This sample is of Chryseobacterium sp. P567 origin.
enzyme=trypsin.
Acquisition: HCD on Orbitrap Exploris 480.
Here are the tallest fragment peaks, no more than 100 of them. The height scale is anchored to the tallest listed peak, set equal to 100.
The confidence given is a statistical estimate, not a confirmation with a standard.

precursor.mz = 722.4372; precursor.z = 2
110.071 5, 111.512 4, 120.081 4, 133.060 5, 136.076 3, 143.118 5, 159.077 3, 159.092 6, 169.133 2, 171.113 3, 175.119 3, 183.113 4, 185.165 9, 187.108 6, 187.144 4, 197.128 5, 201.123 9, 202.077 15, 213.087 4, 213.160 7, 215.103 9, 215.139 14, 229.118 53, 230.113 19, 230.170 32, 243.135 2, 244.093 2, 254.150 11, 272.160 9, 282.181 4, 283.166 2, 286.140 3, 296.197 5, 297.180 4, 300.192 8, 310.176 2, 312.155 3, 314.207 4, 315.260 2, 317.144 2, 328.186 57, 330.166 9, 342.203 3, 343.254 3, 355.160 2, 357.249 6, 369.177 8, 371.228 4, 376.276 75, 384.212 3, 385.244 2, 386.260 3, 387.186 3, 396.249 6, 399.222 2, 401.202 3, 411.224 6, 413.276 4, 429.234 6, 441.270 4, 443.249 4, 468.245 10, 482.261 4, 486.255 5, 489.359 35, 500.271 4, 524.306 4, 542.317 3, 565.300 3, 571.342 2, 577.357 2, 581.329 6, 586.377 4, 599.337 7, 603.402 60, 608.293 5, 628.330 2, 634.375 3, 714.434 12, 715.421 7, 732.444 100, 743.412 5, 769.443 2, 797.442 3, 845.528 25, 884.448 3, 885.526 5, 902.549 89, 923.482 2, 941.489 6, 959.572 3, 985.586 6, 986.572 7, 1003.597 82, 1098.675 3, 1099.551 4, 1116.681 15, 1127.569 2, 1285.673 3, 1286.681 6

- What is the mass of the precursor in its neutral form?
  1442.860 Da, found by subtracting 1.00728 from the m/z and multiplying the difference by 2.

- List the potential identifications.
  LDVLTGIENLK[+229.1629] [99%]

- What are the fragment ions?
    376.28 y1
  489.36 y2
  603.40 y3
  732.44 y4
  845.53 y5
  902.55 y6
  1003.60 y7
  1116.68 y8
  229.12 b2
  328.19 b3
  441.27 b4
  542.32 b5
  599.34 b6
  586.38 y3-NH3
  714.43 y4-H2O
  715.42 y4-NH3
  885.53 y6-NH3
  985.59 y7-H2O
  986.57 y7-NH3
  1098.68 y8-H2O
  310.18 b3-H2O
  524.31 b5-H2O
  581.33 b6-H2O
  201.12 a2
  300.19 a3
  413.28 a4
  571.34 a6
  143.12 int(GI-CO)
  159.08 int(TG)
  171.11 int(GI)
  185.17 int(VL-CO)
  187.11 int(DV-CO)
  187.14 int(LT-CO)
  197.13 int(LT-H2O)
  213.16 int(VL)
  215.10 int(DV)
  215.14 int(LT)
  243.14 int(IE)
  244.09 int(EN)
  254.15 int(LTG-H2O)
  272.16 int(LTG)
  296.20 int(VLT-H2O)
  314.21 int(VLT)
  371.23 int(VLTG)
  385.24 int(LTGI)
  401.20 int(TGIE)
  429.23 int(DVLT)
  230.17 cleaved tag

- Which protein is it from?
  Adenylosuccinate synthetase (purA, A0A1Z3VX87, Chryseobacterium indologenes), residues 331 to 341 (other genes whose proteins hold it: 1).

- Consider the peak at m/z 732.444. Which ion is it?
  m/z 732.444 represents y4, namely the last 4 residues (ENLK), charge 1+.

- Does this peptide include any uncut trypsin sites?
  No missed sites.

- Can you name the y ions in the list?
  y1, y2, y3, y4, y5, y6, y7 and y8.